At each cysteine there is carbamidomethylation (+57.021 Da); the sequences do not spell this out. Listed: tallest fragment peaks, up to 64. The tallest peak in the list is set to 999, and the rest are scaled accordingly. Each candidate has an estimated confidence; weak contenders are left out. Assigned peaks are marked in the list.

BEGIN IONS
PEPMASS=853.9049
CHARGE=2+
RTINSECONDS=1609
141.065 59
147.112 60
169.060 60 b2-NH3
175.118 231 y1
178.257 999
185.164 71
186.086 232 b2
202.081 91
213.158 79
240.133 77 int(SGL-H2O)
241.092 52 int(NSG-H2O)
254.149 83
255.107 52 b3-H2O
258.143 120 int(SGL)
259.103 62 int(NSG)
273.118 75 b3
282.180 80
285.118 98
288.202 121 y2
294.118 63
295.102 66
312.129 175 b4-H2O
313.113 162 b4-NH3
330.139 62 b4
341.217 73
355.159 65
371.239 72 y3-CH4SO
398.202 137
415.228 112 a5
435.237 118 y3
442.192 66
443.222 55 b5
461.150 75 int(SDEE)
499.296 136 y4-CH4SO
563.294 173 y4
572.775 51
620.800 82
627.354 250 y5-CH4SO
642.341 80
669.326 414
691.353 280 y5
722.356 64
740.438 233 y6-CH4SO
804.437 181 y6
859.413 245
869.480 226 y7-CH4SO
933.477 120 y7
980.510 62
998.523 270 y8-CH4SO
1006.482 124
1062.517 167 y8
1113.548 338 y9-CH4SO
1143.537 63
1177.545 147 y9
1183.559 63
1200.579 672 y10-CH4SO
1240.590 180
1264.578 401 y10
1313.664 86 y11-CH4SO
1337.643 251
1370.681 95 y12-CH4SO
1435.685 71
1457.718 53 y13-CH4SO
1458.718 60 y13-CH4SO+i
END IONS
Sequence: ANSGLSDEEIQQM[+15.9949]IR (0.99)
PTMs: oxidation on M13
Elemental formula: C68H115N21O28S
Theoretical neutral mass: 1705.7941 Da
Bond coverage: 13 of 14
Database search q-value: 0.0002
Likely interfering peptide: VLSAPPHFHFGQTNR [z=2] - 213.158: b2 | 722.356: y6 | 859.413: y7 | 1006.482: y8 | 1143.537: y9 | 1240.590: y10 | 1337.643: y11

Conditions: The protein sample was treated with trypsin for digestion. Measured on Orbitrap Fusion Lumos (HCD).